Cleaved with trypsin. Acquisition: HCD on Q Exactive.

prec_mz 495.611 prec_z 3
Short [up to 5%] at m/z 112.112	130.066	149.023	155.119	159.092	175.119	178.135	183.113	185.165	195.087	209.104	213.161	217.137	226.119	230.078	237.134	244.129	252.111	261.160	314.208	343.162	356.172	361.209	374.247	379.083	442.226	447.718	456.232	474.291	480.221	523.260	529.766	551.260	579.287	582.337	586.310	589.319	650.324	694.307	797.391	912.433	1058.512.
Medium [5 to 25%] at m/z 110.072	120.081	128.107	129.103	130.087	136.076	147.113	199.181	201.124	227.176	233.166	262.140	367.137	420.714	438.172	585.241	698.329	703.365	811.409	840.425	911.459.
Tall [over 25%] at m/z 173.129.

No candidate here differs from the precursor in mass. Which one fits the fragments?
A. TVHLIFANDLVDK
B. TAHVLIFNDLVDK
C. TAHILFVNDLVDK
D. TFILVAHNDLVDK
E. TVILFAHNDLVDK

The answer is E.

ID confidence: 0.99
Labelled peaks: 147.113 [y1], 262.140 [y2], 361.209 [y3], 474.291 [y4], 589.319 [y5], 703.365 [y6], 840.425 [y7], 420.714 [y7++], 911.459 [y8], 456.232 [y8++], 529.766 [y9++], 586.310 [y10++], 201.124 [b2], 314.208 [b3], 129.103 [y1-H2O], 130.087 [y1-NH3], 244.129 [y2-H2O], 447.718 [y8-NH3++], 183.113 [b2-H2O], 173.129 [a2], 185.165 [VI-CO internal], 199.181 [IL-CO internal], 209.104 [AH internal], 213.161 [VI internal], 227.176 [IL internal], 230.078 [ND internal], 233.166 [LF-CO internal], 252.111 [HN internal], 261.160 [LF internal], 343.162 [NDL internal], 356.172 [FAH internal], 367.137 [HND internal], 438.172 [AHND internal], 480.221 [HNDL internal], 110.072 [imm(H)], 120.081 [imm(F)]